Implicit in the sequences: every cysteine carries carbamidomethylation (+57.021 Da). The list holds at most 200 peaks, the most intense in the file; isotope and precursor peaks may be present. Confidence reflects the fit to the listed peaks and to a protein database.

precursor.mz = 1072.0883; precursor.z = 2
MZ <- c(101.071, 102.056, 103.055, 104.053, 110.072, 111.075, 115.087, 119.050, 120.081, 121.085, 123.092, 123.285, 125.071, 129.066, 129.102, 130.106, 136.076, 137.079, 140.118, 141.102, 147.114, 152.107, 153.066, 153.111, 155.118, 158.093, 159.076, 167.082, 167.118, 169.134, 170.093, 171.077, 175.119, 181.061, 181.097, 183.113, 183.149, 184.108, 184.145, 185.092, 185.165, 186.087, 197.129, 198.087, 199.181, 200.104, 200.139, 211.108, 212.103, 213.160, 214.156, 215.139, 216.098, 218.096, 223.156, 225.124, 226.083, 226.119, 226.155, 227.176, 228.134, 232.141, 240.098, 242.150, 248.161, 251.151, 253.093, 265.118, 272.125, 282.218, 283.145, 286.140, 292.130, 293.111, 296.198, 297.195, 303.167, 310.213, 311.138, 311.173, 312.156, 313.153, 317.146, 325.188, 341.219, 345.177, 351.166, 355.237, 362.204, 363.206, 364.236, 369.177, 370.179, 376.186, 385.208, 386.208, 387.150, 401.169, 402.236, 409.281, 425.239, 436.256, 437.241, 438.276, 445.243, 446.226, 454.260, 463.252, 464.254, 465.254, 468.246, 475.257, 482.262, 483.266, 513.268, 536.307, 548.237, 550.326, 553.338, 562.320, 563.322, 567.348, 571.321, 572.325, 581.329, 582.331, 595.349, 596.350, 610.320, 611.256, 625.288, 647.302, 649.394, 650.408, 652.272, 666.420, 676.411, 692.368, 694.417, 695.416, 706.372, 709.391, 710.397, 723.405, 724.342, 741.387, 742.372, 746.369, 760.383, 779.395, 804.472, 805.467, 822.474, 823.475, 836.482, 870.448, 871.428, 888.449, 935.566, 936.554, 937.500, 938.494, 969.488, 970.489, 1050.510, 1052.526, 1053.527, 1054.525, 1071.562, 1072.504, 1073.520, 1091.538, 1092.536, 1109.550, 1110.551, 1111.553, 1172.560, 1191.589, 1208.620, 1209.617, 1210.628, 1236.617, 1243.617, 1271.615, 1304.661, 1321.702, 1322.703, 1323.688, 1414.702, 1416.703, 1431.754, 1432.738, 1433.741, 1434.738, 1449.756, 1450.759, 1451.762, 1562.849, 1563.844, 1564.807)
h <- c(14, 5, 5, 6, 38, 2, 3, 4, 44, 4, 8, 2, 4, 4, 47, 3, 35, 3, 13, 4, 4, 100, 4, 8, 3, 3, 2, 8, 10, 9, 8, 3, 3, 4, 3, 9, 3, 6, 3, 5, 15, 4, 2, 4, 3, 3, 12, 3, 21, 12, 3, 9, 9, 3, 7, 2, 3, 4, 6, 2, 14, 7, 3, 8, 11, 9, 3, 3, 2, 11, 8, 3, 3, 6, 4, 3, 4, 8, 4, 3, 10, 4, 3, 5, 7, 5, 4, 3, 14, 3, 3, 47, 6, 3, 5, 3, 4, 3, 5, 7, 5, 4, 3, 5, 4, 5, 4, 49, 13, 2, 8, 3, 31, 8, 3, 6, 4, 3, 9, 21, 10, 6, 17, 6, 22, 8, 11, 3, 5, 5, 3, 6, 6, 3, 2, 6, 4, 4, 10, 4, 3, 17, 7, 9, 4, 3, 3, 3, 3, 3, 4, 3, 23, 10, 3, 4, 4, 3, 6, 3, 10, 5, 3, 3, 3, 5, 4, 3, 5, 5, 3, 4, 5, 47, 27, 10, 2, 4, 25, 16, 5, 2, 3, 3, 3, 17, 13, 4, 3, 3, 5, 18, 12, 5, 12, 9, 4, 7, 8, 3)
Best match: VLGDK(cr)IQLVGDDLFVTNTK
Assignment confidence: almost certain
Close rivals: n/a
Mods: crotonylation on K5
Molecular formula: C97H159N23O31
Explained intensity: 51%
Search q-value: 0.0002
Protein match: Enolase (eno, P0A6Q1)
Observed mass: 2142.162 Da
Order taken from the database: V1-L2, G3-D4
Peak identities:
y1	147.114
y2	248.161
y3	362.204
y4	463.252
y5	562.320
y6	709.391
y8	937.500
y9	1052.526
y10	1109.550
y11	1208.620
y13	1449.756
y14	1562.849
b2	213.160
b4	385.208
b5	581.329
b6	694.417
b7	822.474
b8	935.566
b12	1321.702
y1-H2O	129.102
y3-NH3	345.177
y4-H2O	445.243
y4-NH3	446.226
y6-NH3	692.368
y10-H2O	1091.538
y11-NH3	1191.589
y13-H2O	1431.754
y13-NH3	1432.738
b14-H2O	1563.844
a2	185.165
a5	553.338
a6	666.420
internal VGD	272.125
internal LGD	286.140
internal TNT	317.146
internal QLV	341.219
internal IQL	355.237
internal GDK(cr)	369.177
internal DLF	376.186
internal VGDD	387.150
internal GDDL	401.169
internal DK(cr)I	425.239
internal DLFV	475.257
internal LGDK(cr)	482.262
immonium Q	101.071
immonium F	120.081
immonium F iso1	121.085
y1-H2O iso1	130.106
y3 iso1	363.206
internal GDK(cr) iso1	370.179
b4 iso1	386.208
y4 iso1	464.254
y4 iso2	465.254
internal LGDK(cr) iso1	483.266
y5 iso1	563.322
b5 iso1	582.331
b6 iso1	695.416
y6 iso1	710.397
b7 iso1	823.475
y9 iso1	1053.527
y9 iso2	1054.525
y10-H2O iso1	1092.536
y10 iso1	1110.551
y10 iso2	1111.553
y11 iso1	1209.617
y11 iso2	1210.628
b12 iso1	1322.703
y13-NH3 iso1	1433.741
y13-NH3 iso2	1434.738
y13 iso1	1450.759
y13 iso2	1451.762

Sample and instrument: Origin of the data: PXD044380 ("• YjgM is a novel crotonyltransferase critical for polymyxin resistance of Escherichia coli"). The sample was prepared from Escherichia coli. Recorded for this sample: material: whole-cell protein; genotype: wild type; extract: crotonyl-lysine peptide enrichment. Digestion was done with trypsin. Spectra from Q Exactive, fragmentation method HCD.